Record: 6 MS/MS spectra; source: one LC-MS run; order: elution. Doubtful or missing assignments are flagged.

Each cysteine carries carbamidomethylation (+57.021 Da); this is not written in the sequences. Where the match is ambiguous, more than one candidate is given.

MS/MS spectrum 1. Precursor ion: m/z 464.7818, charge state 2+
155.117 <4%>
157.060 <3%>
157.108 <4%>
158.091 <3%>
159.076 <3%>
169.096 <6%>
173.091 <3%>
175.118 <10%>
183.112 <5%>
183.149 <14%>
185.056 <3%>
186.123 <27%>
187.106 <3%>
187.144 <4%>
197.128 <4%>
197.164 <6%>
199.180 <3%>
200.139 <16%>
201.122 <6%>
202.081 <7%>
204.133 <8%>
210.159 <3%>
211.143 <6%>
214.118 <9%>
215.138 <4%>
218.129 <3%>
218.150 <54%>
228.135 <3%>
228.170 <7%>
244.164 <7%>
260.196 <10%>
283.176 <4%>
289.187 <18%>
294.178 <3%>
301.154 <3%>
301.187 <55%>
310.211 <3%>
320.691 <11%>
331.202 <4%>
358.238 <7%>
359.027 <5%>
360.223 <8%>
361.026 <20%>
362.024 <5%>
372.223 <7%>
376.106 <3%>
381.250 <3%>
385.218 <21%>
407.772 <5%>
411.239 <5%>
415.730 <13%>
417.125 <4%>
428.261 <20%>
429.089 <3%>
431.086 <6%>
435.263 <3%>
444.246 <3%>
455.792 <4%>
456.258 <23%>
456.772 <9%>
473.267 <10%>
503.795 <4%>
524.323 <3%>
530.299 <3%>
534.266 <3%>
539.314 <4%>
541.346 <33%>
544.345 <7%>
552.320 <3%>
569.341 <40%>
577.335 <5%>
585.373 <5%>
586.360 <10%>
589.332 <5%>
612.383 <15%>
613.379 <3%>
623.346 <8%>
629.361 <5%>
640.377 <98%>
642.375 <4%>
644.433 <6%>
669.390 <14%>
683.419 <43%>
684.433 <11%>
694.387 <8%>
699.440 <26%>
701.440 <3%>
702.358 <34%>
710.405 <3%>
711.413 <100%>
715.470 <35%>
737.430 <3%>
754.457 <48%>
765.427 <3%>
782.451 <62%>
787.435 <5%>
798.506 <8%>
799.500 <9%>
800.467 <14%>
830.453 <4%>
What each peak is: none made
Interpretation: unassigned
Measured neutral mass: 927.549 Da
A peptide near this m/z would explain some peaks: KVLITAPGK [z=2] - y2 204.133, b2 228.170, y3 301.187, y4 372.223, y6 586.360, y7 699.440, y8 798.506

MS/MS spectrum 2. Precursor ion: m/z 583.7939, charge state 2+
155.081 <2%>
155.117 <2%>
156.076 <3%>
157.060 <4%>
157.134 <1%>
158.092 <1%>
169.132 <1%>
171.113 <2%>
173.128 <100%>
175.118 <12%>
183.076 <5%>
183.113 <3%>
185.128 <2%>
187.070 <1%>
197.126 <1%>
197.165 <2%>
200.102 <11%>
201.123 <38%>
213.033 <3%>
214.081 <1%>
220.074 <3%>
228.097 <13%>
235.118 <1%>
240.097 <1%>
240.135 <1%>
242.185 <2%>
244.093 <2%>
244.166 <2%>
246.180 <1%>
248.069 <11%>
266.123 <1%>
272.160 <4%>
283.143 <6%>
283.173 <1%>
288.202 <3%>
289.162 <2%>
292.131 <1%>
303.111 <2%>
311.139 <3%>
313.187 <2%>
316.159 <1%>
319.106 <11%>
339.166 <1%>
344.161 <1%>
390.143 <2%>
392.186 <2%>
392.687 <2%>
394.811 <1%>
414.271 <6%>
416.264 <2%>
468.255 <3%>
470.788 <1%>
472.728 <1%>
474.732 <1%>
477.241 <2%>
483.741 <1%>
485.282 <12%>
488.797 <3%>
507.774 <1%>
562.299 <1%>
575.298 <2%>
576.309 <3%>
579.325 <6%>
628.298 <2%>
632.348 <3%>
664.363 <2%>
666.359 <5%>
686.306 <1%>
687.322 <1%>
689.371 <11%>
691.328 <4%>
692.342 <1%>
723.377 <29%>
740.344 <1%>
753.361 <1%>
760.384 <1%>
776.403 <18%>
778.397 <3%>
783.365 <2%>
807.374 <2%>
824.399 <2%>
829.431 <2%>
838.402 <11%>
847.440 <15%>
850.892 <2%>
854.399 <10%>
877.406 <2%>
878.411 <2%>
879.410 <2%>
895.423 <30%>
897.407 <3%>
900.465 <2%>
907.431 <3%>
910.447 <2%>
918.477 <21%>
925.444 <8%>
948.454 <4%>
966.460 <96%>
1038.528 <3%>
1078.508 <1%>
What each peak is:
175.118 y1 +R
477.241 y4 +SQS
576.309 y5 +V
691.328 y6 +D
854.399 y7 +Y
200.102 b2 +AQ
313.187 b3 +I
158.092 y1-NH3
1078.508 y9-NH3
183.076 b2-NH3
Interpretation: AQIYDVSQSR
Probability: 0.45
Measured neutral mass: 1165.573 Da

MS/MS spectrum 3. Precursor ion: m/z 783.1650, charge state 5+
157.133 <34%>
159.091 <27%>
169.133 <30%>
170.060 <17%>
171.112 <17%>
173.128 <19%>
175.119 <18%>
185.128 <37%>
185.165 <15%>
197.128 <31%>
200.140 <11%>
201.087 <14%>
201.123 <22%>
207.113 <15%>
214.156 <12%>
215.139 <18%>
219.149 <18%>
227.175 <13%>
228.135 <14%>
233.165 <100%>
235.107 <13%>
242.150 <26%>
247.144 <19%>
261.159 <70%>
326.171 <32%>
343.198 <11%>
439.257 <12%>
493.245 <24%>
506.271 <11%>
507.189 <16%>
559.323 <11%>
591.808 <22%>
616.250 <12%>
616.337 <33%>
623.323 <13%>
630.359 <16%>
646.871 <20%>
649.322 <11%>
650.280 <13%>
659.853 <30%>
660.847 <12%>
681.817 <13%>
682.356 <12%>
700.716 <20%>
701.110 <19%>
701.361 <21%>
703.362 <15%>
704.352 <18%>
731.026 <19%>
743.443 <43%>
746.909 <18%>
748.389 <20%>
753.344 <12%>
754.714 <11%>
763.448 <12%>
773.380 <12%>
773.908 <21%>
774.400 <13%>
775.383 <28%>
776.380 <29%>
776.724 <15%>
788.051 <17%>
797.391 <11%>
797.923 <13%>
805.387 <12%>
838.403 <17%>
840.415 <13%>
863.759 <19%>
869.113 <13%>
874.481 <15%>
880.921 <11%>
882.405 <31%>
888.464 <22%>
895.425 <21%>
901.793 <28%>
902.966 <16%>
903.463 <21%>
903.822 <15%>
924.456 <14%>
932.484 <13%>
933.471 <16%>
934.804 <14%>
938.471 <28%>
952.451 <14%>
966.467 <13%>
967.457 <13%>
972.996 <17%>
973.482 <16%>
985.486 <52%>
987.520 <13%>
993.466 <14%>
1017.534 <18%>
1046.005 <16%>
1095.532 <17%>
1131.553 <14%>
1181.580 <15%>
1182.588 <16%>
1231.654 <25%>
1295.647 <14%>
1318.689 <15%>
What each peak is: none made
Interpretation: no reliable match
Measured neutral mass: 3910.789 Da

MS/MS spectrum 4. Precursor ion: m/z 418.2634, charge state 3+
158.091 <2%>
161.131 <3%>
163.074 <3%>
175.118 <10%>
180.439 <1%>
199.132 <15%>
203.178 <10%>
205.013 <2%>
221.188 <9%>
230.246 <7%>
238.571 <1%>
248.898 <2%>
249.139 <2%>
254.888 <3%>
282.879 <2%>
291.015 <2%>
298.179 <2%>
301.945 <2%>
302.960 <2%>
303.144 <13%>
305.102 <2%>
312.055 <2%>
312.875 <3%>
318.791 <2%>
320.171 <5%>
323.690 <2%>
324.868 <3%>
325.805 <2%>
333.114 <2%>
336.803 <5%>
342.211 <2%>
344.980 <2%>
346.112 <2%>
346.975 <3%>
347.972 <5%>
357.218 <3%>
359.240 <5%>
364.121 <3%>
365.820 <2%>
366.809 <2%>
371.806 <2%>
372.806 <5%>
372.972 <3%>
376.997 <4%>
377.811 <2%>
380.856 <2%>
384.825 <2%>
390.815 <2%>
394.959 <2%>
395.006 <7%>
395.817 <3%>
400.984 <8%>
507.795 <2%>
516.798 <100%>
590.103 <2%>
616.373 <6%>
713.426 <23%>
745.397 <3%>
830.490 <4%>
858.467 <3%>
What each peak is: none made
Interpretation: none found
Measured neutral mass: 1251.768 Da

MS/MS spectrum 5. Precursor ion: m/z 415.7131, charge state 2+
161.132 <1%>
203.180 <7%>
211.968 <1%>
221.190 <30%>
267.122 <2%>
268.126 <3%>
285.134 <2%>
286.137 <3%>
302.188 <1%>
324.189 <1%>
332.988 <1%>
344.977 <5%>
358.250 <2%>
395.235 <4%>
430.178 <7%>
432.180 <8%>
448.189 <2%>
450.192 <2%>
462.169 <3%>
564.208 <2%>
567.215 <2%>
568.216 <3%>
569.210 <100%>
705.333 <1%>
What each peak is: none made
Interpretation: no peptide assigned
Measured neutral mass: 829.412 Da

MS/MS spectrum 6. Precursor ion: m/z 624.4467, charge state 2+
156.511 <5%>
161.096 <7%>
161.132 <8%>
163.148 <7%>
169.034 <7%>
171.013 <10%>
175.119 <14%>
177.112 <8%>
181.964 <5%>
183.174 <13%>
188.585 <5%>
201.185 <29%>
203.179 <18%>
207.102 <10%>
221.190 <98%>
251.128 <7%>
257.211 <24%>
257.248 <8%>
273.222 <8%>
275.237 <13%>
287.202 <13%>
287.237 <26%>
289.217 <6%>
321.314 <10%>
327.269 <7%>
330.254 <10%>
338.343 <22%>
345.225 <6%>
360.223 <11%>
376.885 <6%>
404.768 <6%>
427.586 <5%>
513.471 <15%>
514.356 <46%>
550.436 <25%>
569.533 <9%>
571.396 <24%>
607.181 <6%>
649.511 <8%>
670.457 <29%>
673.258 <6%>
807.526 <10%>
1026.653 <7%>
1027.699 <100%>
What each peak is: none made
Interpretation: unassigned
Measured neutral mass: 1246.879 Da

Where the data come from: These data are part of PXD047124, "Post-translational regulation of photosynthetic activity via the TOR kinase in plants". The analysed material came from Nicotiana benthamiana. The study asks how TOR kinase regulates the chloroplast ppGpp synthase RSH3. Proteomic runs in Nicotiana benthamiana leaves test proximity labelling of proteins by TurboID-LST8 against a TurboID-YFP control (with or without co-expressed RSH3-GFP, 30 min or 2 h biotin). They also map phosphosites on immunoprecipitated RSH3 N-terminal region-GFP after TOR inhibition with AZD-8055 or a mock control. The sample: material: leaf; treatment: AZD-8055 (TOR inhibitor); dose: 10 µM. The digesting enzyme was trypsin. Precursors were fragmented using HCD; instrument: Q Exactive.